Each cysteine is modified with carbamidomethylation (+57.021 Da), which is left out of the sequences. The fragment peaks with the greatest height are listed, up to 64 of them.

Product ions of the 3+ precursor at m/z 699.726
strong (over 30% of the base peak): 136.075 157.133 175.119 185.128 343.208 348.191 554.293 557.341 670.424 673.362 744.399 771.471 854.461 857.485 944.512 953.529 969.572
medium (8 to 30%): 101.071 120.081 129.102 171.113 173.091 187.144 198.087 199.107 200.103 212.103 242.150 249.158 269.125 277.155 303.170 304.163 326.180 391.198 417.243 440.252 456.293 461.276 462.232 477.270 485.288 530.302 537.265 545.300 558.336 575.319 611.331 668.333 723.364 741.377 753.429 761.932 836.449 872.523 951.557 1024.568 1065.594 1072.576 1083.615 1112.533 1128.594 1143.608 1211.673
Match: ALYLNPTLQNPTTLTIPAR - very strong
Mods: none; Formula: C95H157N25O28; Monoisotopic mass: 2096.1630 Da; Explained intensity: 61%; Order not shown by the fragments: A1-L2, P6-L8, P17-A18
Marked peaks: immonium Q 101.071, immonium Y 136.075, a2 157.133, int(PT-28) 171.113, y1 175.119, b2 185.128, int(PT) 199.107, int(NP) 212.103, int(LQ) 242.150, int(LY-28) 249.158, int(LY) 277.155, y3-17 326.180, y3 343.208, b3 348.191, int(YLN) 391.198, int(PTLQ) 440.252, y4 456.293, b4 461.276, y9^2 485.288, int(PTLQN) 554.293, y5 557.341, b5 575.319, y6 670.424, y14^2 761.932, y7 771.471, y8 872.523, y9-18 951.557, y9 969.572, y10 1083.615, b10 1128.594, y11 1211.673
Further peaks fit a co-eluting peptide: KPEVDATLVAQSIAQQLER/3 at m/z 699.38, with y2 304.163, y3 417.243, y4 545.300, y5 673.362, b7 741.377, y6 744.399, b8 854.461, y7 857.485, y8 944.512, b9 953.529, b10 1024.568, y9 1072.576, y10 1143.608

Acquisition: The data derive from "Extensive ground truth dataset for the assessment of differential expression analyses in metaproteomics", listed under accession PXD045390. The peptides result from digestion with trypsin. Peptides were fragmented with HCD and the spectra were recorded on Orbitrap Exploris 480.